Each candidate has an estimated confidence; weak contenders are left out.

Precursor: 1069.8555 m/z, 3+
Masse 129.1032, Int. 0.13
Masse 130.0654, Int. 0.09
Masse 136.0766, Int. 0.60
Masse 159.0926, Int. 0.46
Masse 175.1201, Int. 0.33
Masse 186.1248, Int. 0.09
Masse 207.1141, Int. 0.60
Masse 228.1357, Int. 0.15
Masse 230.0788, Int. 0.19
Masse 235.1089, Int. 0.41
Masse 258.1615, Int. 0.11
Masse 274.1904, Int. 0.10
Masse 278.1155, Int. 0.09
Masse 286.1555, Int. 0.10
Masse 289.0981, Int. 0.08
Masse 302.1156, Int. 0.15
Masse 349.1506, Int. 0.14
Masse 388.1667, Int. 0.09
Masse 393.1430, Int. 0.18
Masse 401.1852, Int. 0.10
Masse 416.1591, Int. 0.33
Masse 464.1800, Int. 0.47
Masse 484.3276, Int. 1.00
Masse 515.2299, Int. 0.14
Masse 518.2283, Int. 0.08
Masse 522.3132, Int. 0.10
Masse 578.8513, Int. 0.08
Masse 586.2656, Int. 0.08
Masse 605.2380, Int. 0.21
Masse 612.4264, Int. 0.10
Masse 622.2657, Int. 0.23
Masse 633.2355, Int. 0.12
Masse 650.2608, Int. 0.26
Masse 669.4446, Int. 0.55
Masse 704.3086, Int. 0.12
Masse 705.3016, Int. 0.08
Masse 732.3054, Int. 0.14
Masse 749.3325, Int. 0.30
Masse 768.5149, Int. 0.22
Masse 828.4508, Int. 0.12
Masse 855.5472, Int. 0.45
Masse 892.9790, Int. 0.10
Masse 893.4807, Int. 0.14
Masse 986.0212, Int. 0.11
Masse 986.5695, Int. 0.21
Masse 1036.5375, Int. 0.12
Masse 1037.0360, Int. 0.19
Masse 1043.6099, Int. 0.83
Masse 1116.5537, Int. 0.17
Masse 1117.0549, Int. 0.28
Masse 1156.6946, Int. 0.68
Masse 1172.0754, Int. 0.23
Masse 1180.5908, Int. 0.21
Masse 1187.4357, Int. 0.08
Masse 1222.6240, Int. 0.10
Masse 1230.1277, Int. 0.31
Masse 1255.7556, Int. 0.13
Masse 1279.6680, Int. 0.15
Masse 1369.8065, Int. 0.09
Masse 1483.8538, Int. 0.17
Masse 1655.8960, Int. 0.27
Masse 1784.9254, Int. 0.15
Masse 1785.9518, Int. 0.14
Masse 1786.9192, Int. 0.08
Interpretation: AYNDWVVQC(cam)TWEGDNNVLGMSVGKPIVR
How sure: 99%
Modifications: carbamidomethylation on C9
Elemental formula: C141H215N39O43S2
Theoretical neutral mass: 3206.5277 Da
Precursor error: +5.3 ppm
Source protein: Acyl-coenzyme A oxidase (POX1-3, Q5AJD9)
Organism: Candida albicans
Precursor neutral mass: 3206.545 Da
Interpreted peaks:
175.1201 → y1
274.1904 → y2
484.3276 → y4
612.4264 → y5
669.4446 → y6
768.5149 → y7
855.5472 → y8
1043.6099 → y10
522.3132 → y10++
1156.6946 → y11
578.8513 → y11++
1255.7556 → y12
1369.8065 → y13
1483.8538 → y14
1655.8960 → y16
828.4508 → y16++
1784.9254 → y17
892.9790 → y17++
986.0212 → y18++
1036.5375 → y19++
1116.5537 → y20++
1180.5908 → y21++
1230.1277 → y22++
1279.6680 → y23++
235.1089 → b2
349.1506 → b3
464.1800 → b4
650.2608 → b5
749.3325 → b6
1172.0754 → y21-NH3++
633.2355 → b5-NH3
732.3054 → b6-NH3
207.1141 → a2
622.2657 → a5
186.1248 → int(GK)
228.1357 → int(VQ)
230.0788 → int(ND)
258.1615 → int(WV-CO)
278.1155 → int(YN)
286.1555 → int(WV)
289.0981 → int(QC(cam))
302.1156 → int(DW)
388.1667 → int(VQC(cam))
393.1430 → int(YND)
401.1852 → int(DWV)
416.1591 → int(NDW)
515.2299 → int(NDWV)
136.0766 → Imm-Y
159.0926 → Imm-W
893.4807 → y17++ 13C
1037.0360 → y19++ 13C
1117.0549 → y20++ 13C

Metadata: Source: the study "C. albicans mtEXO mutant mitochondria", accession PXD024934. Sample organism: Candida albicans. Digestion enzyme: trypsin. Data were collected with HCD fragmentation on LTQ Orbitrap Elite.